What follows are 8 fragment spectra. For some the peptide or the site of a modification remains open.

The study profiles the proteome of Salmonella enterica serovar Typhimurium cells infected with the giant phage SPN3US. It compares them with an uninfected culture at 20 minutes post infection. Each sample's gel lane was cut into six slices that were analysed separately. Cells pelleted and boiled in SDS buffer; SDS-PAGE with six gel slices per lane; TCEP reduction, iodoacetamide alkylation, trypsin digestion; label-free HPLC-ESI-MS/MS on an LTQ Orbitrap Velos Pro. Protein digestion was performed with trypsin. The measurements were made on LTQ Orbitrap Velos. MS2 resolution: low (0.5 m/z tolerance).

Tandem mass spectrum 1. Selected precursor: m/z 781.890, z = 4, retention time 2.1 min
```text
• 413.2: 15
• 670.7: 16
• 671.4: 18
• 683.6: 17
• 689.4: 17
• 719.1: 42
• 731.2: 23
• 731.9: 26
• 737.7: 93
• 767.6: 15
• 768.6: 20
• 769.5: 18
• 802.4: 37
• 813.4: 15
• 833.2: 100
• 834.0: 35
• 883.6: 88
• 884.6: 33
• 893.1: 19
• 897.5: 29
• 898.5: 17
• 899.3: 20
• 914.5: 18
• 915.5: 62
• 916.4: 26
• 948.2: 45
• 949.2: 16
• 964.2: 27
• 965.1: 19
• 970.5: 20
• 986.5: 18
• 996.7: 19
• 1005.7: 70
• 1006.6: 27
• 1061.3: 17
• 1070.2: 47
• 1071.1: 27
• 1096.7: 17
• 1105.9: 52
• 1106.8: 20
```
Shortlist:
1. SETIEQ[+0.9840]LIAEDETLDANELGEILHAIEK | high
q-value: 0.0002
Neutral mass: 3123.531 Da
Residues whose order the peaks leave open: S1-E2, T3-Q6, L14-D15, N17-K28
Peak labels: 683.6 [y12++]; 719.1 [y13++]; 833.2 [y15++]; 883.6 [y16++]; 948.2 [y17++]; 1005.7 [y18++]; 1070.2 [y19++]; 1105.9 [y20++]; 737.7 [y20+++]; 970.5 [y26+++]; 689.4 [b6]; 802.4 [b7]; 915.5 [b8]; 986.5 [b9]; 767.6 [y14-H2O++]; 996.7 [y18-H2O++]; 1096.7 [y20-H2O++]; 413.2 [b4-H2O]; 897.5 [b8-H2O]; 916.4 [b8 iso1]

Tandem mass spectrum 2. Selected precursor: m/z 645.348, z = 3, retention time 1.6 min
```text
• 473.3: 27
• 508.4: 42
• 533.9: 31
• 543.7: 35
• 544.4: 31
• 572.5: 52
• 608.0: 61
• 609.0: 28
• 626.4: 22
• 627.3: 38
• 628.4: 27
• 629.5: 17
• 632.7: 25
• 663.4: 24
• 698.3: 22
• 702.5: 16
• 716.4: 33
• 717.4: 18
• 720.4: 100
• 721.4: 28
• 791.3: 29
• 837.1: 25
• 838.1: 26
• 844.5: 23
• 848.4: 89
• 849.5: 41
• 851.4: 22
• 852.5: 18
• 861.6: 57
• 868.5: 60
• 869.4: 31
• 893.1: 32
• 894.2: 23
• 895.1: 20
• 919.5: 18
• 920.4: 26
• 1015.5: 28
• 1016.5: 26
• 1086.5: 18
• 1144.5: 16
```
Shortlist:
1. IVNELEGIFAGAGW[+3.9949]NVIK | high
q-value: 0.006
Neutral mass: 1933.022 Da
Residues whose order the peaks leave open: I1-V2, N3-E6, G7-I8, N15-V16, I17-K18
Peak labels: 473.3 [y4]; 663.4 [y5]; 720.4 [y6]; 791.3 [y7]; 848.4 [y8]; 919.5 [y9]; 533.9 [y10++]; 861.6 [y16++]; 698.3 [b6]; 868.5 [b8]; 1015.5 [b9]; 508.4 [b9++]; 1086.5 [b10]; 543.7 [b10++]; 572.5 [b11++]; 608.0 [b12++]; 838.1 [b16++]; 851.4 [b8-NH3]; 627.3 [b13-H2O++]; 721.4 [y6 iso1]; 849.5 [y8 iso1]; 869.4 [b8 iso1]

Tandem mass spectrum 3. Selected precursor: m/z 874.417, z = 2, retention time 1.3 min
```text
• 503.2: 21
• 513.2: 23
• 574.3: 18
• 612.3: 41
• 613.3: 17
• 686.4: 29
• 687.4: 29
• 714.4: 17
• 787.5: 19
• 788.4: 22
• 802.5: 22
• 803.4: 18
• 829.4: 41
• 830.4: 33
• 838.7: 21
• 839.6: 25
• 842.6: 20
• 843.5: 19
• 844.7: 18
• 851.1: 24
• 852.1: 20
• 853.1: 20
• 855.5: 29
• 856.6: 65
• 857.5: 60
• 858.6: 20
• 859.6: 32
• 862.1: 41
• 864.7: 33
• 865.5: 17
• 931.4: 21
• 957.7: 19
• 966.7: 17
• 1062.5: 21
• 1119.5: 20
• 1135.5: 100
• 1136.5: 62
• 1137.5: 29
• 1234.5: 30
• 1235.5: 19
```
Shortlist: unknown
Neutral mass: 1746.819 Da

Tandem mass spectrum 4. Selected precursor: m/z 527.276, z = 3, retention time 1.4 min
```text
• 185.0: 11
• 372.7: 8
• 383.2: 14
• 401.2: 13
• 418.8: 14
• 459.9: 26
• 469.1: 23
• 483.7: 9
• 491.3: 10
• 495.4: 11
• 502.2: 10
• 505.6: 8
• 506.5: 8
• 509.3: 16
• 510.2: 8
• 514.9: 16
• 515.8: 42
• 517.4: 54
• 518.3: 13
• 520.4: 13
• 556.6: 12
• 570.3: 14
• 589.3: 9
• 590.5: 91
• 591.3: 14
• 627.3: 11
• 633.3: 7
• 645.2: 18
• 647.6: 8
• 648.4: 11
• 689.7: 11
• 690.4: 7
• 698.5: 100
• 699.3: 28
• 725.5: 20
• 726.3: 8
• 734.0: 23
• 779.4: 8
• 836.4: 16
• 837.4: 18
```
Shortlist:
1. IATDPFVGNLT[-18.0106]FFR | low
Neutral mass: 1578.806 Da
Peak labels: 469.1 [y3]; 779.4 [y6]; 836.4 [y7]; 418.8 [y7++]; 590.5 [y10++]; 647.6 [y11++]; 698.5 [y12++]; 734.0 [y13++]; 185.0 [b2]; 645.2 [b6]; 372.7 [b7++]; 514.9 [b10++]; 556.6 [b11++]; 383.2 [b4-H2O]; 627.3 [b6-H2O]; 401.2 [b4 or b8++]

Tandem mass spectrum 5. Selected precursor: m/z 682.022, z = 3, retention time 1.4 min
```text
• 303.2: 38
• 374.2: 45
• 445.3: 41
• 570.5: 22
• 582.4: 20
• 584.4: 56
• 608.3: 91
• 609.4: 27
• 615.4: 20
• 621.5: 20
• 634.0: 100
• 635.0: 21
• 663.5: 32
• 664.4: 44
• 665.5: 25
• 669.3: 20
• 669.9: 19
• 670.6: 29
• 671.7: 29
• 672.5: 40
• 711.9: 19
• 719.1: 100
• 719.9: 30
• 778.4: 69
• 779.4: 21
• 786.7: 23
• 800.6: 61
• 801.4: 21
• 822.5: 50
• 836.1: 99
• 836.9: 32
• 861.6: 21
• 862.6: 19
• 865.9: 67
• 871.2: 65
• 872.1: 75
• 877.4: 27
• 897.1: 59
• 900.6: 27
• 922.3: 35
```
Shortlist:
1. DFNE[+14.0157]ALVHQVVVAYAAGAR | very low
2. D[+14.0157]FNEALVHQVVVAYAAGAR | very low
These differ only in where the modification sits.
Neutral mass: 2043.044 Da
Peak labels, taking the likeliest candidate: 303.2 [y3]; 374.2 [y4]; 445.3 [y5]; 608.3 [y6]; 778.4 [y8]; 877.4 [y9]; 621.5 [y12++]; 584.4 [b10++]; 634.0 [b11++]; 719.1 [b13++]; 800.6 [b14++]; 836.1 [b15++]; 609.4 [y6 iso1]; 779.4 [y8 iso1]

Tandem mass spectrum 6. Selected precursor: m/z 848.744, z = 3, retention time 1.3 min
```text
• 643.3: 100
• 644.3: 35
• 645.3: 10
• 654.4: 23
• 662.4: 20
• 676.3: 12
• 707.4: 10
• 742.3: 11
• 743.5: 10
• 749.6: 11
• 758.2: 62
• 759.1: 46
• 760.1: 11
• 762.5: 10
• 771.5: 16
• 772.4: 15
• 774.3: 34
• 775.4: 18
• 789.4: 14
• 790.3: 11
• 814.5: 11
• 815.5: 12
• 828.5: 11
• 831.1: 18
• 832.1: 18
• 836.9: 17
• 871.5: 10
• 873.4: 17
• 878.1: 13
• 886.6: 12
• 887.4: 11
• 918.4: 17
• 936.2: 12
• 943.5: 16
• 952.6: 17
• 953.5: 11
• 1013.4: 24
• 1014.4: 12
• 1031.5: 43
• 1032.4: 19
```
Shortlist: unknown
Neutral mass: 2543.210 Da

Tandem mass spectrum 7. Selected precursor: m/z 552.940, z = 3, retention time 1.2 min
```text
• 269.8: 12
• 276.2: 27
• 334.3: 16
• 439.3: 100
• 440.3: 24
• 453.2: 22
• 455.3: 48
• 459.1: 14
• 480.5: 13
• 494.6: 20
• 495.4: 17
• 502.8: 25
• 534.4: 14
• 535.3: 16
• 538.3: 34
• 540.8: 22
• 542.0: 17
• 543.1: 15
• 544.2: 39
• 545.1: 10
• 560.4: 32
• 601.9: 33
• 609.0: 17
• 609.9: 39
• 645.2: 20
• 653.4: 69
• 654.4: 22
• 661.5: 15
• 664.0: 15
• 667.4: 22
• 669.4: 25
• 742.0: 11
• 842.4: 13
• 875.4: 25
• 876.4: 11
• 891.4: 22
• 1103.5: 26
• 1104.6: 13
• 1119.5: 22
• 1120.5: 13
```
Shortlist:
1. LGYP[+15.9949]ITDDLDVYTR | low
Neutral mass: 1655.798 Da
Peak labels: 276.2 [y2]; 439.3 [y3]; 538.3 [y4]; 269.8 [y4++]; 653.4 [y5]; 334.3 [b3]; 661.5 [b6]; 891.4 [b8]; 502.8 [b9++]; 1119.5 [b10]; 609.9 [b11++]; 742.0 [b13++]; 560.4 [b5 or b10++]; 440.3 [y3 iso1]; 654.4 [y5 iso1]; 1120.5 [b10 iso1]

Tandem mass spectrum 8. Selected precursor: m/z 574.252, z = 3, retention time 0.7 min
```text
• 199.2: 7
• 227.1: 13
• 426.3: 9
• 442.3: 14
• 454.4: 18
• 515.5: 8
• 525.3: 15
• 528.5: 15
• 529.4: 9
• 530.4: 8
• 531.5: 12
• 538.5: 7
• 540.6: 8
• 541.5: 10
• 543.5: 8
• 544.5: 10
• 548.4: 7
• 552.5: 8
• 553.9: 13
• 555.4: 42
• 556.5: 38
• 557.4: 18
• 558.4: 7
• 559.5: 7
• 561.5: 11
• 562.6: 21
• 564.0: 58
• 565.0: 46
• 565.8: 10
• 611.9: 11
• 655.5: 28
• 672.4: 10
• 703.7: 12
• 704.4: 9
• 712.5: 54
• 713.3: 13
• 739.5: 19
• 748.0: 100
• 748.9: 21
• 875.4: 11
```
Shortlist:
1. [+26.0157]-EAANSC[+57.0215]DQFFVNHR | moderate
Neutral mass: 1719.734 Da
Peak labels: 426.3 [y3]; 525.3 [y4]; 672.4 [y5]; 611.9 [y9++]; 655.5 [y10++]; 712.5 [y11++]; 748.0 [y12++]; 227.1 [b2]; 199.2 [a2]